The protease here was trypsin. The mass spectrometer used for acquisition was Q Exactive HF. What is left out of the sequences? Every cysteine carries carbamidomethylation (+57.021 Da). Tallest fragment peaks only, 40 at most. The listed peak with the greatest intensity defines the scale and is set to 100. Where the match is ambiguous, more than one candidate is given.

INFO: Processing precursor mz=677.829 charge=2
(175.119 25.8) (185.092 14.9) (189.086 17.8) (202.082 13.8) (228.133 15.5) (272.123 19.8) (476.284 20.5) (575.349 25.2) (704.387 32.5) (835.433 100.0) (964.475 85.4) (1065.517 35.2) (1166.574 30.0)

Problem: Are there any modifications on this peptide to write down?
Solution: No reportable modification.

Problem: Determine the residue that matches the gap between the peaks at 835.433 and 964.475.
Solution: The two peaks differ by 129.042; this matches glutamate (E), residue mass 129.043.

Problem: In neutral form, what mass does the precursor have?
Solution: 1353.643 Da = 2 × (m/z − 1.00728).

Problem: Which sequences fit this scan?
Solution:
1) TSTTEMEVTSIR 0.99

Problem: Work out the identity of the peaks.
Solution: [(175.119, "y1"), (189.086, "b2"), (272.123, "b3-18"), (476.284, "y4"), (575.349, "y5"), (704.387, "y6"), (835.433, "y7"), (964.475, "y8"), (1065.517, "y9"), (1166.574, "y10")]

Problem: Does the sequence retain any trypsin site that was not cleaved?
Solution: Zero missed sites.